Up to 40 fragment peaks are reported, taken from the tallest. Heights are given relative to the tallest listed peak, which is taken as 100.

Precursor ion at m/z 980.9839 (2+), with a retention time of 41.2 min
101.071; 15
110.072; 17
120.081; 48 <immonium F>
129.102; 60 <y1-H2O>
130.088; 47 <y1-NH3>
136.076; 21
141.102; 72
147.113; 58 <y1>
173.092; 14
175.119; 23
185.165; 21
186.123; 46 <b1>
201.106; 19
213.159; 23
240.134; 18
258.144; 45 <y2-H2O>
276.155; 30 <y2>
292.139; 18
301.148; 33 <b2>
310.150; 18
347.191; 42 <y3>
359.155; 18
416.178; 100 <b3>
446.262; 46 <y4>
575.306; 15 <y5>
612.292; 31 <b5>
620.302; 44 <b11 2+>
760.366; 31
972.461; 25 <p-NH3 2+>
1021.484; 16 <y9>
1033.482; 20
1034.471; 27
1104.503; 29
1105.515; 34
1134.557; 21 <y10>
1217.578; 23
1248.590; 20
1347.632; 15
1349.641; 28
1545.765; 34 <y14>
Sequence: [Carbamidomethyl]-KDDPVTNLNNAFEVAEK
Assignment confidence: 55%
Next best: K[Carbamidomethyl]DDPVTNLNNAFEVAEK (20%); KD[Carbamidomethyl]DPVTNLNNAFEVAEK (10%); something else (15%)
Protein match: Alpha-actinin-4 (ACTN4, O43707)

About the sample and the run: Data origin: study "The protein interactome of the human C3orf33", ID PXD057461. The sample is from Homo sapiens. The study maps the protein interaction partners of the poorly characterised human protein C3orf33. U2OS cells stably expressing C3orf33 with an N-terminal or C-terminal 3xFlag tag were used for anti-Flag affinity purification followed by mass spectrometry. The sample: strain: U2OS; material: cells; genotype: stable expression of 3xFlag-tagged C3orf33; treatment: anti-Flag affinity purification; medium: DMEM high glucose with 10% FBS; extract: anti-Flag bead eluate (3xFlag peptide competition). The proteins underwent trypsin digestion. Which instrument? Q Exactive.